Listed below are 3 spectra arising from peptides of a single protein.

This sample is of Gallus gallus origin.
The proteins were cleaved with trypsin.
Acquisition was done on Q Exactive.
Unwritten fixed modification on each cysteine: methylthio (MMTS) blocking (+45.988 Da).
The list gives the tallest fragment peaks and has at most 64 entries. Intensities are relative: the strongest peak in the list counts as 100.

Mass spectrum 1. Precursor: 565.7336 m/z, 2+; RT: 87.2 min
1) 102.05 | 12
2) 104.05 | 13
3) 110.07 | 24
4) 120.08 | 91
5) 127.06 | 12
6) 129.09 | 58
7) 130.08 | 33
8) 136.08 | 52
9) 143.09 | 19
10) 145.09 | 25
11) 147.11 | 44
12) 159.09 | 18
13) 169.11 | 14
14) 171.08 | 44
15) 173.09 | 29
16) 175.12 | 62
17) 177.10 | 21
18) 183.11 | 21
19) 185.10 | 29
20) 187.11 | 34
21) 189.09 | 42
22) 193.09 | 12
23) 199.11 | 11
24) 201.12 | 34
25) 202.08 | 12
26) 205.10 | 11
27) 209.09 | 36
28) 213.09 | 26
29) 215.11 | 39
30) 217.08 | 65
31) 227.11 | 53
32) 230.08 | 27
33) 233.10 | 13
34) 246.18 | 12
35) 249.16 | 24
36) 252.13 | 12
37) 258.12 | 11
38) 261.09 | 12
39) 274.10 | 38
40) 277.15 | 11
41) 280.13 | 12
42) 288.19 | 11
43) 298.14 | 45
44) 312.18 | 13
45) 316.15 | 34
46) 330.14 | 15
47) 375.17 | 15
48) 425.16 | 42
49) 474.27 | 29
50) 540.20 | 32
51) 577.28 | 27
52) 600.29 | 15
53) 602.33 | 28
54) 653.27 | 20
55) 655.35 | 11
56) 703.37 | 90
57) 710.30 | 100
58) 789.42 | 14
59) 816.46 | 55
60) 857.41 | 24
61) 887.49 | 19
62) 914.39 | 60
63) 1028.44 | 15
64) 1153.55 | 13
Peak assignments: [(175.12, "y1 +R"), (425.16, "y3 +TC"), (540.20, "y4 +D"), (653.27, "y5 +L"), (710.30, "y6 +G"), (914.39, "y8 +GF"), (217.08, "b2 +TD"), (274.10, "b3 +G"), (189.09, "a2"), (120.08, "imm(F)")]
Likeliest peptide: TDGFGLDTCR
Probability correct: 99%

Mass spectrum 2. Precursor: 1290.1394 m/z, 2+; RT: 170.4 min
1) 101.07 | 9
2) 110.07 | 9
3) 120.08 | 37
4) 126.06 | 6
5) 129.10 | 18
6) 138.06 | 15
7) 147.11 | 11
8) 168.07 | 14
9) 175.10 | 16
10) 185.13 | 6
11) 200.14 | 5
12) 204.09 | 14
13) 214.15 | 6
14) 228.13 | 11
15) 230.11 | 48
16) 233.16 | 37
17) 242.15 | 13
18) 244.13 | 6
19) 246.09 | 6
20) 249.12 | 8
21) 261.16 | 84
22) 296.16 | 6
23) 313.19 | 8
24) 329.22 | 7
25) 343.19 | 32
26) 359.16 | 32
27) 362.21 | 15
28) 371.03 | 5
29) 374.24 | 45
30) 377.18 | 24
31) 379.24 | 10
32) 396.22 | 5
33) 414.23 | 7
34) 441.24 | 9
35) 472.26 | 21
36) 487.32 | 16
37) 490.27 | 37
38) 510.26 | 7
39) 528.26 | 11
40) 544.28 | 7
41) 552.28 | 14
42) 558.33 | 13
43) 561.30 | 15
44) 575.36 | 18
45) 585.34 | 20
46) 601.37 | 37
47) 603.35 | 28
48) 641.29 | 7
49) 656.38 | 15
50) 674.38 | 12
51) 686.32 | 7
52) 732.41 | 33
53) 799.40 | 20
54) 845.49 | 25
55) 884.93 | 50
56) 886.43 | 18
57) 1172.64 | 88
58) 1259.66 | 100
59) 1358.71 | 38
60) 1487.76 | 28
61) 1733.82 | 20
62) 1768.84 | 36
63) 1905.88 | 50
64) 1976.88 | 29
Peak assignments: [(147.11, "y1 +K"), (374.24, "y3 +LN"), (487.32, "y4 +I"), (601.37, "y5 +N"), (732.41, "y6 +M"), (845.49, "y7 +L"), (1172.64, "y10 +PTE"), (1259.66, "y11 +S"), (1358.71, "y12 +V"), (1487.76, "y13 +E"), (1733.82, "y15 +DM"), (1905.88, "y17 +GD"), (261.16, "b2 +LF"), (362.21, "b3 +T"), (490.27, "b4 +Q"), (603.35, "b5 +L"), (674.38, "b6 +A"), (129.10, "y1-H2O"), (244.13, "y2-NH3"), (472.26, "b4-H2O"), (585.34, "b5-H2O"), (656.38, "b6-H2O"), (233.16, "a2"), (575.36, "a5"), (185.13, "LA internal"), (200.14, "NI-CO internal"), (214.15, "QL-CO internal"), (228.13, "NI internal"), (230.11, "TQ internal"), (242.15, "QL internal"), (246.09, "MN internal"), (249.12, "FT internal"), (313.19, "QLA internal"), (377.18, "FTQ internal"), (414.23, "TQLA internal"), (441.24, "PTEL internal"), (101.07, "imm(Q)"), (120.08, "imm(F)")]
Likeliest peptide: LFTQLAGDDMEVSPTELMNILNK
Probability correct: 99%

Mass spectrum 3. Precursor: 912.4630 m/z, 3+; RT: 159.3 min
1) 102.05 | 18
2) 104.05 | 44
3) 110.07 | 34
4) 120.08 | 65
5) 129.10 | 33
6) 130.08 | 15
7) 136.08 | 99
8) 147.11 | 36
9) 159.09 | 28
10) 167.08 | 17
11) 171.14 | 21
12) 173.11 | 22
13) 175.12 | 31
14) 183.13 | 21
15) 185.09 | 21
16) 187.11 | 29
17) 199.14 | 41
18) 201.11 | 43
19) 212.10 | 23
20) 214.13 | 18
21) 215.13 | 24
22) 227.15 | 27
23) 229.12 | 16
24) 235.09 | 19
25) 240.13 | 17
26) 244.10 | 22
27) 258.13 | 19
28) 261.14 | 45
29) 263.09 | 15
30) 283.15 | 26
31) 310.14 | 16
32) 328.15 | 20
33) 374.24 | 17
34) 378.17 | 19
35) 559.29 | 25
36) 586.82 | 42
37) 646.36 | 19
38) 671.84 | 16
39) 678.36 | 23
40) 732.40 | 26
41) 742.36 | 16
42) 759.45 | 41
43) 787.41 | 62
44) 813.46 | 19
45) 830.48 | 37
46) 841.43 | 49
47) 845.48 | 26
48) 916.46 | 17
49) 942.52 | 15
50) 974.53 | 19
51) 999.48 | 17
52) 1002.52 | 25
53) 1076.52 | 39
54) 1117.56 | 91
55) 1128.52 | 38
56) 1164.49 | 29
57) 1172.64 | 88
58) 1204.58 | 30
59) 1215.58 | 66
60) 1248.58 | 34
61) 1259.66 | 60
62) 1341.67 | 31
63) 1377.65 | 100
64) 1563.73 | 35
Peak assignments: [(147.11, "y1 +K"), (374.24, "y3 +LN"), (732.40, "y6 +MNI"), (845.48, "y7 +L"), (974.53, "y8 +E"), (1172.64, "y10 +PT"), (586.82, "y10^2"), (1259.66, "y11 +S"), (646.36, "b5"), (759.45, "b6 +L"), (830.48, "b7 +A"), (1002.52, "b9 +GD"), (1117.56, "b10 +D"), (559.29, "b10^2"), (1248.58, "b11 +M"), (1377.65, "b12 +E"), (1563.73, "b14 +VS"), (129.10, "y1-H2O"), (813.46, "b7-NH3"), (229.12, "EV internal"), (328.15, "PTE internal"), (102.05, "imm(E)"), (104.05, "imm(M)"), (120.08, "imm(F)")]
Likeliest peptide: RLFTQLAGDDMEVSPTELMNILNK
Probability correct: 99%

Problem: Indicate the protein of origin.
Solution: Calpain small subunit (O42134).

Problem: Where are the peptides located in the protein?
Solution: RLFTQLAGDDMEVSPTELMNILNK (49-72), LFTQLAGDDMEVSPTELMNILNK (50-72), TDGFGLDTCR (82-91).

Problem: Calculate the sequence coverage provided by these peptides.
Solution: The peptides cover 34 of the 214 residues, i.e. 16%.